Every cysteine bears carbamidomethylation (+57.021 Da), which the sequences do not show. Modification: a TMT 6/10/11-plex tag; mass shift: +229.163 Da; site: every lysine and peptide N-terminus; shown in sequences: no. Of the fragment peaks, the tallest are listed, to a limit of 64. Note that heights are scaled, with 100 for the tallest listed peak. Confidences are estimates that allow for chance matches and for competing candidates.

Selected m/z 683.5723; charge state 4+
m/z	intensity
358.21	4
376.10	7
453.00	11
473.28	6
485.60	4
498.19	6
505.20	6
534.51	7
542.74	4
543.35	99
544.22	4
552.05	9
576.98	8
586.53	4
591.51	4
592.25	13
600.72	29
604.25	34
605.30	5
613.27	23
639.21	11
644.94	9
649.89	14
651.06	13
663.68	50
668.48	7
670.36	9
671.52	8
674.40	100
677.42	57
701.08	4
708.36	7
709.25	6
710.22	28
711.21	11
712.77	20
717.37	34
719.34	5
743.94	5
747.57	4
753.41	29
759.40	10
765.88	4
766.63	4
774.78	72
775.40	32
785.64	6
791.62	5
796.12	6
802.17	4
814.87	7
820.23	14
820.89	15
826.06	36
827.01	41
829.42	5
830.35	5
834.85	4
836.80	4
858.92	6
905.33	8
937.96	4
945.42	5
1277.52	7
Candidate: QAS[Phospho]DKDDRPFQGEDVENSR
Confidence in the match: 0.99
Molecular formula: C104[13C]8H178N31[15N]2O44P | Error: -1.9 ppm | Protein: Afadin (AFDN, P55196) | Protein positions: 179-197 | Neutral mass: 2730.260 Da | Stretches of unproven order: Q1-S3, K5-D6, P9-Q11, G12-E13, N17-R19
Explained peaks:
| m/z | ion |
|---|---|
| 376.10 | y3 |
| 505.20 | y4 |
| 604.25 | y5 |
| 719.34 | y6 |
| 905.33 | y8 |
| 1277.52 | y11 |
| 717.37 | y12++ |
| 774.78 | y13++ |
| 674.40 | y15+++ |
| 712.77 | y16+++ |
| 592.25 | b6++ |
| 649.89 | b7++ |
| 710.22 | b14+++ |
| 498.19 | b3-H3PO4 |
| 613.27 | b4-H3PO4 |
| 543.35 | b6-H3PO4++ |
| 600.72 | b7-H3PO4++ |
| 677.42 | b14-H3PO4+++ |
| 639.21 | y11++ or b13-H3PO4+++ |
| 605.30 | y5 iso1 |

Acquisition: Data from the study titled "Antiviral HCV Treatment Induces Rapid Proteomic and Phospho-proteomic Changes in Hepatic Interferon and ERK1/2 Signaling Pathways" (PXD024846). The sample was taken from Homo sapiens. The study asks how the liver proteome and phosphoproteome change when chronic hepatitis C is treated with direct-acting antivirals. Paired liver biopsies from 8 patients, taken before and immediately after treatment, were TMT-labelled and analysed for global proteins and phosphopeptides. Instrument of acquisition: Orbitrap Fusion. The fragment scans are low resolution (about ±0.5 m/z).